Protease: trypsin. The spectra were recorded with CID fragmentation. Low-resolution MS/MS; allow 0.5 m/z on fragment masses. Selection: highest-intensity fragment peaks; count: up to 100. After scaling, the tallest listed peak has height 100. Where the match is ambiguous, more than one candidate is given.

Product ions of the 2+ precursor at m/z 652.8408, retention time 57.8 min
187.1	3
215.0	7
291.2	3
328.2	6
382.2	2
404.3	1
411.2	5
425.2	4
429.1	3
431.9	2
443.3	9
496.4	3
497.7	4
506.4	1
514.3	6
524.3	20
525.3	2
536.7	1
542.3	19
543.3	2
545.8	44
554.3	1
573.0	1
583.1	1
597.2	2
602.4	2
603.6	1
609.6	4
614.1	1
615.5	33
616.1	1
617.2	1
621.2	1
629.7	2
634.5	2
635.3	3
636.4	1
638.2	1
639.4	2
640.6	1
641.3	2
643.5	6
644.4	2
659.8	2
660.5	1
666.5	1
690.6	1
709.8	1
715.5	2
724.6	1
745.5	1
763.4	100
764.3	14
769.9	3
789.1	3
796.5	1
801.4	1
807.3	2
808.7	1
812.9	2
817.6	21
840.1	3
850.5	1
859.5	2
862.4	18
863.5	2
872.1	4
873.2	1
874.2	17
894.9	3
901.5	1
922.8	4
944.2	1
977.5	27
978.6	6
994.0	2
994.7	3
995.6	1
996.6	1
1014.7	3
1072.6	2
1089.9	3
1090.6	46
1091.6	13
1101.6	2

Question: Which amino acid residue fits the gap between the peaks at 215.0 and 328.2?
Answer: The gap is 113.2, which matches leucine or isoleucine (L/I), residue mass 113.1.

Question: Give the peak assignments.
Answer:
m/z 291.2: y3+ +SGK
m/z 763.4: y7+
m/z 862.4: y8+ +V
m/z 977.5: y9+ +D
m/z 1090.6: y10+ +L
m/z 545.8: y10++
m/z 215.0: b2+ +TI
m/z 328.2: b3+ +L
m/z 443.3: b4+ +D
m/z 542.3: b5+ +V
m/z 1014.7: b9+
m/z 425.2: b4-H2O+
m/z 524.3: b5-H2O+
m/z 514.3: a5+
m/z 543.3: b5+ isotope
m/z 764.3: y7+ isotope
m/z 863.5: y8+ isotope
m/z 978.6: y9+ isotope
m/z 1091.6: y10+ isotope

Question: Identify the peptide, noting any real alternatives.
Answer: {"TILDVPM[+15.9949]DLSGK": 0.99}

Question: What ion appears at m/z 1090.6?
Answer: At m/z 1090.6 the ion is y10+, which denotes the last 10 residues (LDVPMDLSGK), charge 1+.